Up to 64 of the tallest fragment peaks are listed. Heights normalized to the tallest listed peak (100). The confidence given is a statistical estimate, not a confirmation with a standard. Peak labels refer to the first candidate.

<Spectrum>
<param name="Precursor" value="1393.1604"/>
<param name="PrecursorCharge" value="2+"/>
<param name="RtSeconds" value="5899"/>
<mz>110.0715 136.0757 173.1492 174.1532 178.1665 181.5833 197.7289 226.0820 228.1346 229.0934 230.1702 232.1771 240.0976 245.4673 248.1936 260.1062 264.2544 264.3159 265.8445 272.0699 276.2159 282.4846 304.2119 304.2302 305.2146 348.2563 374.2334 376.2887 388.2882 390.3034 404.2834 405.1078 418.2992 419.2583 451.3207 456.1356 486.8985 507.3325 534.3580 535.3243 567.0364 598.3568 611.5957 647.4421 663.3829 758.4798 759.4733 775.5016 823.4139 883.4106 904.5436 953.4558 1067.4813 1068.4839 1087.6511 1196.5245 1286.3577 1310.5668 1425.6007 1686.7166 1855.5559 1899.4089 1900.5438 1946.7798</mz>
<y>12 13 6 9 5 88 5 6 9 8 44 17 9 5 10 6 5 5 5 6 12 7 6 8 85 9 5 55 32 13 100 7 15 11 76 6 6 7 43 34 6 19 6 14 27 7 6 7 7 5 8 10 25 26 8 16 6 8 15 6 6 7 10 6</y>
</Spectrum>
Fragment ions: {"y1 +K[TMTpro]": 451.32, "y2 +M[Oxidation]": 598.36, "b1 +[TMTpro]-V": 404.28, "b2 +M": 535.32, "b3 +Q": 663.38, "b4 +C[Carbamidomethyl]": 823.41, "b6 +ED": 1067.48, "b7 +E": 1196.52, "b8 +N": 1310.57, "y2-CH4SO": 534.36, "y3-CH4SO": 647.44, "y4-CH4SO": 775.50, "y5-CH4SO": 904.54, "a1": 376.29, "a2": 507.33, "int(C[Carbamidomethyl]ED)": 405.11, "tag ion": 305.21, "b6 13C": 1068.48}
Ranking:
- [TMTpro]-VMQC[Carbamidomethyl]EDENNLS[Phospho]IEQIM[Oxidation]K[TMTpro] | confident
Modified residues: a TMTpro tag on the N-terminus, carbamidomethylation on C4, phosphorylation on S11, oxidation on M16 and a TMTpro tag on K17; Monoisotopic mass: 2784.3031 Da; Precursor mass error: +1.1 ppm; Share of listed intensity explained: 52%; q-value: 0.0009; Protein match: Uncharacterized protein (PF3D7_1014900, Q8IJP6); Observed mass: 2784.306 Da; Stretches of unproven order: E5-D6, N9-I15

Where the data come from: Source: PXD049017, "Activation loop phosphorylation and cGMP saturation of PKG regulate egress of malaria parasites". This sample is of Plasmodium falciparum 3D7 origin. Sample conditions: strain: 3D7; material: schizonts; treatment: compound 2 for 2 h then washout for 15 min; extract: phosphopeptides (SMOAC TiO2 and Fe-NTA), high pH reversed-phase fraction; tmt mix: PKG-GFP control, pkg T695A and pkg T695E lines (rapamycin treated), 3 biological x 2 technical replicates; fraction: 4. Digest: trypsin. Peptides were fragmented with HCD and the spectra were recorded on Orbitrap Eclipse.